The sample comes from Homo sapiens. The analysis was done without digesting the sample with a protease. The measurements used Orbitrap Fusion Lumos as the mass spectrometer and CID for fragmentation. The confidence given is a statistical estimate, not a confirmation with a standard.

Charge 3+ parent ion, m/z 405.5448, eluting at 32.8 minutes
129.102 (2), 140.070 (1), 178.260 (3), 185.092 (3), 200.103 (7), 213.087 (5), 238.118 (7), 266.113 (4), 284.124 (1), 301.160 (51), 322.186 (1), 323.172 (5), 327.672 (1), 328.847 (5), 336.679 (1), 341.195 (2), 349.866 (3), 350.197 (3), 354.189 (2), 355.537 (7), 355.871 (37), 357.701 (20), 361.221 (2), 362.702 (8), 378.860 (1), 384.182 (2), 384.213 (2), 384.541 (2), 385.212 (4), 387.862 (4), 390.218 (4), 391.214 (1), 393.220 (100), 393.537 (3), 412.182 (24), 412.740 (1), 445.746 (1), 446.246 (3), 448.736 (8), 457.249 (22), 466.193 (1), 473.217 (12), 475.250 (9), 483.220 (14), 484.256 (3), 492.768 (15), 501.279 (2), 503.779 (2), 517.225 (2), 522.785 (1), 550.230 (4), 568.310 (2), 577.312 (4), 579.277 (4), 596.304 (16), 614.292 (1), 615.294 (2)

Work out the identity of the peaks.
y4: 473.217
y5(2+): 301.160
y6(2+): 357.701
y7(2+): 393.220
y8(2+): 457.249
y9(2+): 492.768
y9(3+): 328.847
y7-64(2+): 361.221
y8-17(2+): 448.736
y9-17(2+): 484.256
b2-18: 213.087
b3-18: 284.124
b4-18: 412.182
b5-18: 483.220
b6-18: 596.304
b7-18(2+): 362.702
b8-18(2+): 391.214
parent-64(3+): 384.213
int(AQ): 200.103

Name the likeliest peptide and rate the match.
ETAQAIKGM(ox)HI (0.99)